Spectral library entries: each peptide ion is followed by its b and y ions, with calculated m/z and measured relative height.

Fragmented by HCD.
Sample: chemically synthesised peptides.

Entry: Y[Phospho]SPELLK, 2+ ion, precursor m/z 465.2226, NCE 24
147.113 8 y1
260.197 8 y2
300.192 14 y5++
331.069 13 b2
343.708 2 y6++
373.281 6 y3
502.324 3 y4
557.164 4 b4
599.376 100 y5
670.248 3 b5
686.408 10 y6
783.332 2 b6

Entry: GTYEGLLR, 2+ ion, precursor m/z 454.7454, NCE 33
159.076 12 b2
175.119 26 y1
288.203 9 y2
322.140 1 b3
375.711 2 y6++
401.287 6 y3
458.309 100 y4
587.351 78 y5
750.414 54 y6

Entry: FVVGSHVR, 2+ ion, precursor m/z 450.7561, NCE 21
175.119 2 y1
247.144 54 b2
274.187 2 y2
278.154 2 y5++
327.688 44 y6++
346.213 6 b3
377.222 10 y7++
411.246 2 y3
498.278 5 y4
555.300 40 y5
654.368 100 y6
726.393 1 b7
753.437 4 y7

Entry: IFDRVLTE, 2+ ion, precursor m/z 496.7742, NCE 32
148.060 31 y1
249.108 33 y2
261.160 5 b2
266.648 2 b4++
316.182 2 b5++
423.248 1 b7++
532.288 17 b4
617.362 17 y5
631.356 27 b5
732.389 84 y6
744.440 32 b6
845.488 8 b7
879.457 100 y7

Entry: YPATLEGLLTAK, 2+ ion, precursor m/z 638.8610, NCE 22
147.113 5 y1
218.150 6 y2
261.123 25 b2
319.198 9 y3
332.160 19 b3
432.282 5 y4
433.208 13 b4
508.803 4 y10++
546.292 11 b5
557.329 100 y11++
602.387 16 y6
675.335 10 b6
731.430 22 y7
844.514 21 y8
945.562 29 y9
958.524 5 b9
1016.599 44 y10
1059.572 1 b10
1113.651 6 y11
1130.609 1 b11

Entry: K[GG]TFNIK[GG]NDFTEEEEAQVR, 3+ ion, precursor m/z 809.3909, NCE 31
175.119 26 y1
274.187 15 y2
344.193 19 b2
402.246 18 y3
473.283 44 y4
480.767 4 b6++
491.261 16 b3
595.302 7 b8++
602.326 52 y5
605.304 17 b4
619.288 8 y10++
668.836 7 b9++
718.388 45 b5
731.368 74 y6
848.402 3 b12++
854.892 9 y13++
860.411 86 y7
911.434 4 y14++
912.924 3 b13++
960.526 14 b6
968.456 3 y15++
989.453 100 y8
1090.501 99 y9
1092.514 17 y17++
1189.596 5 b8
1237.570 23 y10
1336.664 3 b9
1352.596 11 y11
1466.639 14 y12

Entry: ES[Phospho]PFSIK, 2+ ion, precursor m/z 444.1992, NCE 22
147.113 43 y1
260.197 25 y2
296.179 24 y5++
297.048 19 b2
347.229 100 y3
379.678 1 y6++
494.297 25 y4
541.169 1 b4
591.350 48 y5
758.348 4 y6